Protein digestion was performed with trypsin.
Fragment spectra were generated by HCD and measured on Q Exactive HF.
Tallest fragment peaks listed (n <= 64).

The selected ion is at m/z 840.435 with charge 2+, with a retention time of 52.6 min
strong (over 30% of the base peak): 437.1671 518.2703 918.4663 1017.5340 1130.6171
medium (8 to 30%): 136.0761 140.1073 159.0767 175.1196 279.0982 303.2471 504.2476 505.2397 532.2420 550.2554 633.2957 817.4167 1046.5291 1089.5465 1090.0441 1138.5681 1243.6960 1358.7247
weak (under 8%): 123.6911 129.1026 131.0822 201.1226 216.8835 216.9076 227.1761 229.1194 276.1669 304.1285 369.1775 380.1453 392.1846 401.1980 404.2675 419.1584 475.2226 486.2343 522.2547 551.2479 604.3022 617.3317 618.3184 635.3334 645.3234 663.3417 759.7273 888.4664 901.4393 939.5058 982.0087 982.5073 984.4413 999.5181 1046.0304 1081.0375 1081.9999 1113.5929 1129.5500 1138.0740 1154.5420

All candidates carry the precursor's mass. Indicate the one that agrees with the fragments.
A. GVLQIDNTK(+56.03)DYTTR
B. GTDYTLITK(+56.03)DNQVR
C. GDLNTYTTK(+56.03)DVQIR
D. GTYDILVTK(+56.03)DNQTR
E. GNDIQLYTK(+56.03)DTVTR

D - GTYDILVTK(+56.03)DNQTR.

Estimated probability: 0.90
Matched peaks: 175.12: y1 | 276.17: y2 | 518.27: y4 | 633.30: y5 | 817.42: y6 | 918.47: y7 | 1017.53: y8 | 1130.62: y9 | 1243.70: y10 | 1358.72: y11 | 159.08: b2 | 437.17: b4 | 550.26: b5 | 663.34: b6 | 901.44: y7-17 | 999.52: y8-18 | 1113.59: y9-17 | 304.13: b3-18 | 419.16: b4-18 | 532.24: b5-18 | 645.32: b6-18 | 131.08: a2 | 522.25: a5 | 201.12: int VT | 227.18: int IL | 229.12: int DI | 279.10: int YD | 380.15: int TYD | 392.18: int YDI | 136.08: imm. Y